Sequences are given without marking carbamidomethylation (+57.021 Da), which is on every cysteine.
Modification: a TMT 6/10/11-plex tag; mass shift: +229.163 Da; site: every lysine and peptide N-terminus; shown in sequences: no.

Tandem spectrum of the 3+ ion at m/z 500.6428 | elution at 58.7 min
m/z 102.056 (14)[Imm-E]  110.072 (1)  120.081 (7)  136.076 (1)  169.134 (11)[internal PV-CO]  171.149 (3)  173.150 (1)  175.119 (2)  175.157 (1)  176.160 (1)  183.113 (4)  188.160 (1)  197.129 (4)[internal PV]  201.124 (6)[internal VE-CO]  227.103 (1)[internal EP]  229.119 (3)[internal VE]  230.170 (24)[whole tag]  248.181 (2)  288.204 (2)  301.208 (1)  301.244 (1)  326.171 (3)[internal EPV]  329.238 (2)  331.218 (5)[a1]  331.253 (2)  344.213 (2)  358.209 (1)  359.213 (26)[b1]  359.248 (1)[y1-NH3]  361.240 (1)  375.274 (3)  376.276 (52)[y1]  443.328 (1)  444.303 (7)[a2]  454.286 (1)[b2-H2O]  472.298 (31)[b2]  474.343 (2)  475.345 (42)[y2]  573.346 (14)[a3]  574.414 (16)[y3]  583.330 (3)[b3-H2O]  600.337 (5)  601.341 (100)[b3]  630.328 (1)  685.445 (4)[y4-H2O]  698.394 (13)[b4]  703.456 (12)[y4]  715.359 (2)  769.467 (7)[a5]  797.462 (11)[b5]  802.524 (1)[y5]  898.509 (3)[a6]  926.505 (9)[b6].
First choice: ELEPVEVVK - near certain, 99%
Calculated mass: 1498.9012 Da | Mass error: +3.5 ppm | Share of listed intensity explained: 89% | Bonds covered: 8 of 8 | Source protein: Titin (Ttn, A2ASS6) | Protein positions: 5848-5856 | Precursor neutral mass: 1498.907 Da | Order not shown by the fragments: none

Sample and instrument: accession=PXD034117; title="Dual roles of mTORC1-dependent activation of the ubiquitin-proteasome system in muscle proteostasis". The sample comes from Mus musculus. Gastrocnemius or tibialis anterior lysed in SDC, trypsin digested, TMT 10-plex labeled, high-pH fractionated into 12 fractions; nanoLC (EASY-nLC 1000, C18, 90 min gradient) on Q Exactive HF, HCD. The sample: material: skeletal muscle. Peptides were generated by digestion with trypsin. Mass spectrometer used: Q Exactive HF.